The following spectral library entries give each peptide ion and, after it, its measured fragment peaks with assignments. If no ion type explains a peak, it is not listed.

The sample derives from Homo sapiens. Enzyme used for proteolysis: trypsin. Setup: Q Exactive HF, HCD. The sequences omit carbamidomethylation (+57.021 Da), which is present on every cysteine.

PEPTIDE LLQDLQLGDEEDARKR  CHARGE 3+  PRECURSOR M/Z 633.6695
(175.119; 0.29) <y1>
(199.181; 0.66) <a2>
(227.175; 0.20) <b2>
(242.152; 0.18) <int. LQ>
(357.178; 0.18) <int. LQD>
(452.234; 0.17) <y7^2>
(530.362; 0.15) <y4>
(538.263; 0.53) <y9^2>
(594.801; 0.49) <y10^2>
(649.834; 0.13) <y11-H2O^2>
(650.322; 0.24) <y11-NH3^2>
(658.835; 0.43) <y11^2>
(715.377; 0.48) <y12^2>
(764.369; 0.16) <y13-NH3^2>
(772.888; 0.99) <y13^2>
(827.914; 0.19) <y14-H2O^2>
(828.404; 0.70) <y14-NH3^2>
(836.917; 1.00) <y14^2>
(893.460; 0.23) <y15^2>
Probability: 0.99

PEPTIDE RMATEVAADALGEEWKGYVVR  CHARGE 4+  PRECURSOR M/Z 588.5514
(175.120; 0.17) <y1>
(187.071; 0.24) <int. AD>
(258.109; 0.40) <int. AAD>
(274.188; 0.08) <y2>
(286.137; 0.08) <b5-H2O^2>
(316.115; 0.12) <int. GEE>
(329.145; 0.09) <int. AADA>
(344.676; 0.11) <b6^2>
(380.197; 0.20) <b7^2>
(415.714; 0.08) <b8^2>
(442.224; 0.11) <b4-H2O>
(460.234; 0.12) <b4>
(473.224; 0.07) <b9^2>
(509.776; 0.10) <y8-H2O^2>
(593.342; 0.57) <y5>
(611.815; 0.83) <y10^2>
(660.348; 0.16) <a6>
(668.356; 0.54) <y11^2>
(688.345; 1.00) <b6>
(703.875; 0.46) <y12^2>
(721.436; 0.29) <y6>
(759.384; 0.58) <b7>
(761.389; 0.81) <y13^2>
(796.907; 0.53) <y14^2>
(830.424; 0.07) <b8>
(832.426; 0.30) <y15^2>
(907.516; 0.28) <y7>
(945.451; 0.21) <b9>
(1016.479; 0.16) <b10>
(1036.557; 0.23) <y8>
(1165.595; 0.10) <y9>
(1222.624; 0.37) <y10>
Probability: 0.99